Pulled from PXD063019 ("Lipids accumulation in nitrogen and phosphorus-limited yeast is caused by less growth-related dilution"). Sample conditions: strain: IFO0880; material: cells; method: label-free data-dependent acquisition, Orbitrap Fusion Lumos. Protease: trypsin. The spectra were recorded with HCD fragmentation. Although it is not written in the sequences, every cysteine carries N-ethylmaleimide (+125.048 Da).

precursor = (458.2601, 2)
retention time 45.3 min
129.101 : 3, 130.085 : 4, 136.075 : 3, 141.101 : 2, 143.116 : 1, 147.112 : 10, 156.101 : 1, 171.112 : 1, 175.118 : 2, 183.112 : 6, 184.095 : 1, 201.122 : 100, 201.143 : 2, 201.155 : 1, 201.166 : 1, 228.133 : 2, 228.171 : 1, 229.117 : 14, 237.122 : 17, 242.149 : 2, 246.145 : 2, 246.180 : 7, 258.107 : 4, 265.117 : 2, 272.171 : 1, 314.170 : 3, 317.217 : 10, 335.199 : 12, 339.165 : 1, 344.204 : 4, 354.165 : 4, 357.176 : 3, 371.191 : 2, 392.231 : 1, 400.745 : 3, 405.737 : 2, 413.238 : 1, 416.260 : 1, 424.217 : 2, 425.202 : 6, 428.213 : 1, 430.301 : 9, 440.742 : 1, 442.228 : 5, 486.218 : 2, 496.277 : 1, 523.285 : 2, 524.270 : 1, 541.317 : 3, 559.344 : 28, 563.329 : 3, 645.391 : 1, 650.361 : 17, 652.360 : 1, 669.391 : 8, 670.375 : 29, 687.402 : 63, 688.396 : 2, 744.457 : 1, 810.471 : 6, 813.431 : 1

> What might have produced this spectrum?
DLQELAVK
Confidence in the match: near certain
Other possibilities: -

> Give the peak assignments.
{"y1-H2O": 129.101, "y1-NH3": 130.085, "internal-AV-CO": 143.116, "y1": 147.112, "internal-AV": 171.112, "a2": 201.122, "y2-H2O": 228.171, "b2": 229.117, "internal-LQ": 242.149, "y2": 246.180, "internal-QE": 258.107, "internal-ELA": 314.170, "y3": 317.217, "y6-H2O(2+)": 335.199, "b3-H2O": 339.165, "y6(2+)": 344.204, "b3": 357.176, "internal-LQE": 371.191, "y7-NH3(2+)": 392.231, "y7(2+)": 400.745, "internal-ELAV": 413.238, "y4": 430.301, "internal-QELA": 442.228, "b4": 486.218, "y5": 559.344, "y6-H2O": 669.391, "y6-NH3": 670.375, "y6": 687.402}